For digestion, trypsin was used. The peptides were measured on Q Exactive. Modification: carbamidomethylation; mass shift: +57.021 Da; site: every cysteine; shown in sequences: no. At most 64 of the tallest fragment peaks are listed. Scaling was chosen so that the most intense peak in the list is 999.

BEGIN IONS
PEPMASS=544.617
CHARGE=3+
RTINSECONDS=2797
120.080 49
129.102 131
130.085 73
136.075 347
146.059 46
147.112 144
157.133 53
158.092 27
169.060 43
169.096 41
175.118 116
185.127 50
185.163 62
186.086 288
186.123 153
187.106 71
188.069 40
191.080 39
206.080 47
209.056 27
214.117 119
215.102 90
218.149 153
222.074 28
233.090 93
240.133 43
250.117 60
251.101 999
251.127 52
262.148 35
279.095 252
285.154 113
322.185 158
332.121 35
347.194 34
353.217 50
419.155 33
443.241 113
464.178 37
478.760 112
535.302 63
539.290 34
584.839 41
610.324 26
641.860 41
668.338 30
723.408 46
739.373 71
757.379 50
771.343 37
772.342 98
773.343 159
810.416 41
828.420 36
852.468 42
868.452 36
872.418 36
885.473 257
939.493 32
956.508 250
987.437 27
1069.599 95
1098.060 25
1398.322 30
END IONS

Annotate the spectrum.
y1-H2O 129.102
y1-NH3 130.085
Imm-Y 136.075
y1 147.112
internal IA-CO 157.133
internal AN-CO 158.092
internal AP 169.096
internal IA 185.127
internal AN 186.086
internal NV-CO 186.123
internal NV 214.117
y2 218.149
a2 251.101
b2 279.095
internal ANV 285.154
b3-H2O 332.121
y3 347.194
y8 2+ 443.241
b4 464.178
y9 2+ 478.760
y10 2+ 535.302
internal PVRAD 539.290
y11 2+ 584.839
y12 2+ 641.860
internal PVRADE 668.338
y8-NH3 868.452
y8 885.473
y9-NH3 939.493
y9 956.508
y10 1069.599

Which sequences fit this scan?
DYANVIAPVRADEAK 0.99

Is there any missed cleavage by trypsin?
Yes; the enzyme missed 1, after R10.

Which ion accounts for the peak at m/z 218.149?
m/z 218.149 represents y2, namely the last 2 residues (AK), charge 1+.